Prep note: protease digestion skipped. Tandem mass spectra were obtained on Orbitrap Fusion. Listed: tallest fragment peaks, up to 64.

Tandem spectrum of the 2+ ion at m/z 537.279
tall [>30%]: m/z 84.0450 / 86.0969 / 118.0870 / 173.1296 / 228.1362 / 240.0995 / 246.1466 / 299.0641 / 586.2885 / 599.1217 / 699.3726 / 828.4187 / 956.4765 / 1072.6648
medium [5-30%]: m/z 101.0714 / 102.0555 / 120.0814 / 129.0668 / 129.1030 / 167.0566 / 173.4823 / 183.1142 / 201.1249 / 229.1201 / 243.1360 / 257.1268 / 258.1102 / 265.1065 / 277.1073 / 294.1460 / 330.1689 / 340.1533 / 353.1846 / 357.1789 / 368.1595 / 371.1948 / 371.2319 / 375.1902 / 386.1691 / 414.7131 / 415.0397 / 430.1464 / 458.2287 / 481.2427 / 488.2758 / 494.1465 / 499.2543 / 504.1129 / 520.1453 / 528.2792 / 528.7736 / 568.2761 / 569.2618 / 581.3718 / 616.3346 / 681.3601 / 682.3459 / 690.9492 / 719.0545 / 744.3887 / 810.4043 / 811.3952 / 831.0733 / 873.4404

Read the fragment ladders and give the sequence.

Precursor m/z = 537.279, charge = 2+, neutral mass = 1072.543 Da.

y ladder as read from the C-terminus, with water plus a proton (19.018) as the base:
y1 118.0870: +99.0692 = V
y2 246.1466: +128.0596 = Q
y3 375.1902: +129.0436 = E
y4 488.2758: +113.0856 = L/I
y5 616.3346: +128.0588 = Q
y6 744.3887: +128.0541 = Q
y7 873.4404: +129.0517 = E
Going from the last y ion to the whole peptide (MH+): 200.11 = maybe L/I + S, or T + V; order not shown

Reading from the N-terminal end, the b series starts at a proton (1.007):
b2 201.1249: +200.1176 = maybe L/I + S, or T + V; order not shown
b3 330.1689: +129.0440 = E
b4 458.2287: +128.0598 = Q
b5 586.2885: +128.0598 = Q
b6 699.3726: +113.0841 = L/I
b7 828.4187: +129.0461 = E
b8 956.4765: +128.0578 = Q
Difference between MH+ less water and the last b ion: 99.06 = V

That gives [200.1176 Da]EQQLEQV; these steps do not settle the rest. Any L could be I.

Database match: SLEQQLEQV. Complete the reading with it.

SL accounts for the 200.1176 gap (calc. 200.116).
The peptide's calculated mass is 1072.540 Da.

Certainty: 99%
Peak assignments: [(84.0450, "Imm-E-H2O"), (86.0969, "Imm-L/I"), (101.0714, "Imm-Q"), (102.0555, "Imm-E"), (118.0870, "y(1)"), (173.1296, "a(2)"), (183.1142, "b(2)-H2O"), (201.1249, "b(2)"), (228.1362, "y(2)-H2O"), (229.1201, "y(2)-NH3"), (240.0995, "internal-EQ-H2O"), (243.1360, "internal-LE"), (246.1466, "y(2)"), (257.1268, "internal-QQ"), (258.1102, "internal-EQ"), (330.1689, "b(3)"), (353.1846, "internal-LEQ-H2O"), (357.1789, "y(3)-H2O"), (368.1595, "internal-EQQ-H2O"), (371.1948, "internal-LEQ"), (375.1902, "y(3)"), (386.1691, "internal-EQQ"), (458.2287, "b(4)"), (488.2758, "y(4)"), (499.2543, "internal-LEQQ"), (528.2792, "parent-H2O^2+"), (528.7736, "parent-NH3^2+"), (568.2761, "b(5)-H2O"), (569.2618, "b(5)-NH3"), (586.2885, "b(5)"), (616.3346, "y(5)"), (681.3601, "b(6)-H2O"), (682.3459, "b(6)-NH3"), (699.3726, "b(6)"), (744.3887, "y(6)"), (810.4043, "b(7)-H2O"), (811.3952, "b(7)-NH3"), (828.4187, "b(7)"), (873.4404, "y(7)"), (956.4765, "b(8)")]